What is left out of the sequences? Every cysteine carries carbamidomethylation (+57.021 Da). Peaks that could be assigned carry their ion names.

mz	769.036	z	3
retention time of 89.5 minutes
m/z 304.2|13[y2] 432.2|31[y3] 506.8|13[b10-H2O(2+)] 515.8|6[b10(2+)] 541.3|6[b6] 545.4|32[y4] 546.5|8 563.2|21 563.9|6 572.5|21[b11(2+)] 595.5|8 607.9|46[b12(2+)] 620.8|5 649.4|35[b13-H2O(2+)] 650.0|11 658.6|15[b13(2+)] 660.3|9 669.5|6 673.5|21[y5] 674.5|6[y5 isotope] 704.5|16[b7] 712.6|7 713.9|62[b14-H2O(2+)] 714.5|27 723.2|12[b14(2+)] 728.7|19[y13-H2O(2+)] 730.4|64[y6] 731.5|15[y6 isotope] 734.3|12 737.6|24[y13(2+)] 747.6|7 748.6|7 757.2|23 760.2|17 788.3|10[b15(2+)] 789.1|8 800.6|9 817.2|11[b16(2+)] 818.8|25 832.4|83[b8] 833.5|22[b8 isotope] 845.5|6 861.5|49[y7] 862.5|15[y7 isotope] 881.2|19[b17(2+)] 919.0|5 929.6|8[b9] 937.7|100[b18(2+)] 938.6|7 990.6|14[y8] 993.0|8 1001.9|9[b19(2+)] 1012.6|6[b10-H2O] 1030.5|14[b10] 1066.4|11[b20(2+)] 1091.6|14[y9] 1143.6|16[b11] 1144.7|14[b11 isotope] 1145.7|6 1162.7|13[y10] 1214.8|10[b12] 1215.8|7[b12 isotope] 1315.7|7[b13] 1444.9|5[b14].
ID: M[Oxidation]PS[Dehydrated]AVGYQPTLATEMGQLQER
Match confidence: more likely than not, 70%
Next best: M[Oxidation]PSAVGYQPT[Dehydrated]LATEMGQLQER [less likely, 5%]; another sequence or form [less likely, 25%]
The site of the modification is ambiguous.
Neutral mass: 2304.086 Da

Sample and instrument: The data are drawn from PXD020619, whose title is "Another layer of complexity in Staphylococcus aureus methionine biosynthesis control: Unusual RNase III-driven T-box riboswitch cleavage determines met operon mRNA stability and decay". Organism: Staphylococcus aureus subsp. aureus str. Newman. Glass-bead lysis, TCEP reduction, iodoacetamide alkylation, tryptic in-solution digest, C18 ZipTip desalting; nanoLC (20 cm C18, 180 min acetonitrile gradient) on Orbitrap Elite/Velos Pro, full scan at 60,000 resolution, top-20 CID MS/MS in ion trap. Experimental condition: strain: Newman; material: cells; medium: chemically defined medium without methionine; treatment: methionine addition after methionine deprivation; dose: 10 mM methionine; time: 60 min after methionine addition; method: Orbitrap Elite, label-free. The digest was prepared with trypsin. Precursors were fragmented using CID. Fragment m/z values are accurate only to about 0.5.